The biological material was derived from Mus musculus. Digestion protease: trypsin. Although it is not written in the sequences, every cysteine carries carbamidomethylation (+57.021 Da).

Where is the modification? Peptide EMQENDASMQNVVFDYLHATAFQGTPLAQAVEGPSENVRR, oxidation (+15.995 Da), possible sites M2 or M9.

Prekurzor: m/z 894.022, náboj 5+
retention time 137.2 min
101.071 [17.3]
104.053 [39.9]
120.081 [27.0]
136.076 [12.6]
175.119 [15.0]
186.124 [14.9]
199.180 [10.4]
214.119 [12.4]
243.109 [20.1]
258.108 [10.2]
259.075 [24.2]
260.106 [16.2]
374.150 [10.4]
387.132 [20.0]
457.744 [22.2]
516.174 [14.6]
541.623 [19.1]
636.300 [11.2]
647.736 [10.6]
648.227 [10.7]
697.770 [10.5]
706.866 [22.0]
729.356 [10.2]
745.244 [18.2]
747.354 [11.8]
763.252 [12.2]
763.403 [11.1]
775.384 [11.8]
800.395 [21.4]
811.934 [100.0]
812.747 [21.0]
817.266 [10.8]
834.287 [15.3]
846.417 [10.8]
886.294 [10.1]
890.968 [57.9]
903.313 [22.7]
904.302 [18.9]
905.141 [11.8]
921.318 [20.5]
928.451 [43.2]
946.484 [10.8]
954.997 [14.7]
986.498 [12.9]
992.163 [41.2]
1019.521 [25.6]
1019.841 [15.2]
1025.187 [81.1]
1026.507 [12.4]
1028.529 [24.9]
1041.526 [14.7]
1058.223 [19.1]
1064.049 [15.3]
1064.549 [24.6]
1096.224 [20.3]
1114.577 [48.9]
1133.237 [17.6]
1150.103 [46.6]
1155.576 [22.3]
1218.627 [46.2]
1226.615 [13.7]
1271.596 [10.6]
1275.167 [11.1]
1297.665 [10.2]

The peptide is EM(ox)QENDASMQNVVFDYLHATAFQGTPLAQAVEGPSENVRR, with the modification on M2. Placement on M2 fits b6 at 763.252, b7 at 834.287 and b8 at 921.318; placement on M9 does not.

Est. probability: 99%
Ion assignments: immonium Q 101.071; immonium M 104.053; immonium F 120.081; immonium Y 136.076; y1 175.119; NV-CO internal 186.124; NV internal 214.119; QN internal 243.109; QE internal 258.108; b2-H2O 259.075; MQ internal 260.106; MQN internal 374.150; b3-H2O 387.132; y8++ 457.744; b4-H2O 516.174; y15+++ 541.623; b5 648.227; y13++ 706.866; b6-H2O 745.244; b6 763.252; y14++ 763.403; y15++ 811.934; y23+++ 812.747; b7-NH3 817.266; b7 834.287; y17++ 890.968; b8-H2O 903.313; b8-NH3 904.302; b8 921.318; y18-NH3++ 946.484; y18++ 954.997; y27+++ 992.163; y19-H2O++ 1019.521; y28+++ 1025.187; y9-NH3 1026.507; y19++ 1028.529; y29+++ 1058.223; y20++ 1064.049; y20++ 13C 1064.549; y30+++ 1096.224; y21++ 1114.577; y22++ 1150.103; y23++ 1218.627; y24++ 1275.167